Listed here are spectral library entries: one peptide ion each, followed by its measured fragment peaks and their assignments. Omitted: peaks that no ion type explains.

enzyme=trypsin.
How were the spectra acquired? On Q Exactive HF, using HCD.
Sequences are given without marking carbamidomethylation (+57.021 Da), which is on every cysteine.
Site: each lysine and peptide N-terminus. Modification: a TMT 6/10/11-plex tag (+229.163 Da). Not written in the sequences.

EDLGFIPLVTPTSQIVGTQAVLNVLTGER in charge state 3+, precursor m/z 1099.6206
120.081 27 immonium F
158.093 20 y1-NH3
159.077 13 int GT
171.113 43 int LG
175.119 100 y1
181.097 25 y3(2+)
183.150 69 int IP-CO
187.071 5 int GE
197.129 13 int LT-H2O
199.108 35 int TP
201.124 6 int VT
211.144 48 int IP
215.139 7 int LT
216.098 23 int SQ
228.135 6 int LN
230.171 43 cleaved tag
287.135 6 y2-NH3
304.162 12 y2
310.213 19 int PLV
359.214 13 b1
361.184 57 y3
414.199 37 int PTSQ
462.231 59 y4
474.241 41 b2
575.315 34 y5
587.324 15 b3
644.345 45 b4
674.383 6 y6
763.419 24 a5
788.426 7 y7
791.415 76 b5
901.512 11 y8
904.499 69 b6
1000.580 6 y9
1071.615 18 y10
Estimated confidence: 99%

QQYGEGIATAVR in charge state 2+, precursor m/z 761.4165
112.087 2 immonium R-NH3
136.076 3 immonium Y
143.118 19 int GI-CO
145.097 6 int AT-CO
155.082 5 int AT-H2O
157.109 3 y1-H2O
158.093 23 y1-NH3
171.113 8 int GI
173.092 10 int AT
175.119 71 y1
187.071 10 int GE
230.170 100 cleaved tag
242.150 2 int GIA
244.093 16 int GEG
257.161 13 y2-NH3
274.188 6 y2
328.198 5 y3-NH3
330.234 42 a1
345.225 6 y3
358.229 53 b1
407.156 3 int YGEG
429.246 3 y4-NH3
458.292 12 a2
486.288 37 b2
517.311 8 y5
621.357 11 a3
649.351 18 b3
687.416 25 y7
706.372 10 b4
752.904 3 precursor-NH3(2+)
807.422 3 a5
835.415 17 b5
873.476 14 y9
892.437 47 b6
977.524 8 a7
1005.520 16 b7
1036.542 16 y10
1076.559 2 b8
1164.600 5 y11
1248.643 2 b10
Estimated confidence: 99%

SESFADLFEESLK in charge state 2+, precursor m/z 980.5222
120.081 13 immonium F
230.171 100 cleaved tag
289.207 4 a1
317.203 13 b1
376.276 29 y1
418.250 9 a2
446.245 17 b2
489.361 5 y2
505.283 4 a3
515.268 4 b3-H2O
533.277 12 b3
576.393 11 y3
652.352 7 a4
680.347 7 b4
705.436 3 y4
751.383 3 b5
866.410 21 b6
1094.629 4 y7
Estimated confidence: 99%